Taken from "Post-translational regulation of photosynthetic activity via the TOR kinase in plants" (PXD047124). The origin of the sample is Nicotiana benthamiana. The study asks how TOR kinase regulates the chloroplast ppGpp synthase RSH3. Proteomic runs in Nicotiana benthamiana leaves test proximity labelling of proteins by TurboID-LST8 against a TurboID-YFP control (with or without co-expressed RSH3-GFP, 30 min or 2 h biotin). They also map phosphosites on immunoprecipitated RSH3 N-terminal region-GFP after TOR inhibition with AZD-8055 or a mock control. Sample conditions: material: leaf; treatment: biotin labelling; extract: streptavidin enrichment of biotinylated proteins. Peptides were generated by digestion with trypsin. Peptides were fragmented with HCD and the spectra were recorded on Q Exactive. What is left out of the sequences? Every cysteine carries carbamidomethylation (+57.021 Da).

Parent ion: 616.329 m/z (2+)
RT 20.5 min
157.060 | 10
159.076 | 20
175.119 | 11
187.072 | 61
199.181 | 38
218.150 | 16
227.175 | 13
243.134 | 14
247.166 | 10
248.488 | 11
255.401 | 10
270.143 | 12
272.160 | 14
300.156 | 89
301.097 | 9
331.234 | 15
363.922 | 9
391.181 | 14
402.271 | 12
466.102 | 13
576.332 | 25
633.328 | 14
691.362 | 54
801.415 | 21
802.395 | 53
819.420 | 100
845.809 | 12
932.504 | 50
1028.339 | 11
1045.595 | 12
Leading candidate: GELIQDSSAIAK, probability 0.99
Bond coverage: 8 of 11
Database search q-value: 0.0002
Peak labels: {"a2": 159.08, "b2": 187.07, "int. LI-CO": 199.18, "y2": 218.15, "int. LI": 227.18, "int. EL": 243.13, "a3": 272.16, "b3": 300.16, "y3": 331.23, "y4": 402.27, "y6": 576.33, "y7": 691.36, "y8-H2O": 801.42, "y8-NH3": 802.40, "y8": 819.42, "y9": 932.50, "y10": 1045.60}